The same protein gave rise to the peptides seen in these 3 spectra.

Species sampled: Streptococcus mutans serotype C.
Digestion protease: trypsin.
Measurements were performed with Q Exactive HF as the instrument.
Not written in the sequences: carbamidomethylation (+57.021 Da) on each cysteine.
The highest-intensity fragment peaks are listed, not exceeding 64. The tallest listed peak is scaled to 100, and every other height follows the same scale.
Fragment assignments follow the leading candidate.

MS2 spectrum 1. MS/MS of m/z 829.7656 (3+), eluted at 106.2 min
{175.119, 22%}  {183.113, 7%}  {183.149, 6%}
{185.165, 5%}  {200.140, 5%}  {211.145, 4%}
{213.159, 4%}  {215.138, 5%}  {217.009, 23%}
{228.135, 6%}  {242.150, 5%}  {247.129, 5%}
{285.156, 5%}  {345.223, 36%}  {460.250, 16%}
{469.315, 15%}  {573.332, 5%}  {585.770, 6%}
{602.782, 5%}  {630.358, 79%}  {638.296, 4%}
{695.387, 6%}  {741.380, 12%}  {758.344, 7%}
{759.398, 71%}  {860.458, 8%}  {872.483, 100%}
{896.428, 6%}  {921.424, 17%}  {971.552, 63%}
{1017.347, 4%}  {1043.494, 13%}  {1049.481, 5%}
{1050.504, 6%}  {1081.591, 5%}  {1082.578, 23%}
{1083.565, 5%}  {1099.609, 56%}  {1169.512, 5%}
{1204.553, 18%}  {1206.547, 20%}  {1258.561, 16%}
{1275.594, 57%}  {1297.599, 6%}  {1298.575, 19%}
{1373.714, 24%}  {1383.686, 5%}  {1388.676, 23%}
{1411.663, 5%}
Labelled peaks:
175.12 y1+
345.22 y3+
460.25 y4+
573.33 y5+
630.36 y6+
759.40 y7+
872.48 y8+
971.55 y9+
1099.61 y10+
469.32 b4+
860.46 b7+
1204.55 b10+
602.78 b10++
1275.59 b11+
638.30 b11++
1388.68 b12+
741.38 y7-H2O+
1081.59 y10-H2O+
1082.58 y10-NH3+
1258.56 b11-NH3+
185.17 int VL-CO
200.14 int IN-CO
213.16 int VL
228.14 int IN
242.15 int IQ
Putative peptide: KININNYNDDAIQVLEGLDAVR
Assignment confidence: almost certain
Alternatives: nothing close

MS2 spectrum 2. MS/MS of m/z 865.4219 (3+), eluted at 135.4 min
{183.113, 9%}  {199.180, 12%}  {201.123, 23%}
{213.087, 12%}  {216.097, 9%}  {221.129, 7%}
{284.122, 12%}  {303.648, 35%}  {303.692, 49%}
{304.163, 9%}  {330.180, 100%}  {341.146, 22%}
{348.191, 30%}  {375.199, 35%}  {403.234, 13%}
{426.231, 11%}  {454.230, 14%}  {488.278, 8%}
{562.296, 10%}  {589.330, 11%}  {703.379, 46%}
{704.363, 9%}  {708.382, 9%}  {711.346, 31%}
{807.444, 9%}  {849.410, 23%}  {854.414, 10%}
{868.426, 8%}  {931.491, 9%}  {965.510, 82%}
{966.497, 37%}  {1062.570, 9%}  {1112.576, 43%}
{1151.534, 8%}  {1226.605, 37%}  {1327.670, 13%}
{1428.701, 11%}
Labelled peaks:
304.16 y2+
375.20 y3+
488.28 y4+
589.33 y5+
703.38 y6+
965.51 y8+
1112.58 y9+
1226.61 y10+
1327.67 y11+
1428.70 y12+
201.12 b2+
348.19 b3+
849.41 y7-NH3+
183.11 b2-H2O+
330.18 b3-H2O+
213.09 int PD
216.10 int TN
284.12 int PDA
341.15 int PDAG
454.23 int PDAGI
Putative peptide: VTFMPDAGIFSTTNFVYNTIAER
Assignment confidence: almost certain
Alternatives: nothing close

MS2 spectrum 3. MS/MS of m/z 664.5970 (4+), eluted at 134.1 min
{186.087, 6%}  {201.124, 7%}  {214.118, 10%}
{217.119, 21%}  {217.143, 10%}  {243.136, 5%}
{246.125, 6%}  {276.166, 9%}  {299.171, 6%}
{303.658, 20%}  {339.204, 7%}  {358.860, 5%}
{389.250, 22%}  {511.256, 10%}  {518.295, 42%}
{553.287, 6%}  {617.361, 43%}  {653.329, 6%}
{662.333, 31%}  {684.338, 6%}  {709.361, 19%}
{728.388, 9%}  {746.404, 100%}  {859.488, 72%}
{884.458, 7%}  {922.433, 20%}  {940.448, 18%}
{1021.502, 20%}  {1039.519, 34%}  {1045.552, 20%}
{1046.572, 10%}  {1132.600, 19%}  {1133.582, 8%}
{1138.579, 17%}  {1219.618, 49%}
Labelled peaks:
276.17 y2+
389.25 y3+
518.30 y4+
617.36 y5+
746.40 y6+
859.49 y7+
1132.60 y9+
709.36 b8+
940.45 b11+
1039.52 b12+
1138.58 b13+
662.33 b15++
728.39 y6-H2O+
922.43 b11-H2O+
1021.50 b12-H2O+
511.26 b12-H2O++
653.33 b15-H2O++
186.09 int NA
201.12 int LS
214.12 int VN
243.14 int LE
299.17 int NAL
Putative peptide: TSGGLHGVGSSVVNALSSWLEVEITR
Assignment confidence: almost certain
Alternatives: nothing close

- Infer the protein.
  DNA topoisomerase 4 subunit B (parE, A0AAX1K4A9).

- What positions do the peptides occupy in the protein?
  KININNYNDDAIQVLEGLDAVR (5-26), TSGGLHGVGSSVVNALSSWLEVEITR (115-140), VTFMPDAGIFSTTNFVYNTIAER (174-196).

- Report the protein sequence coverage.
  71 of 649 residues covered (11%).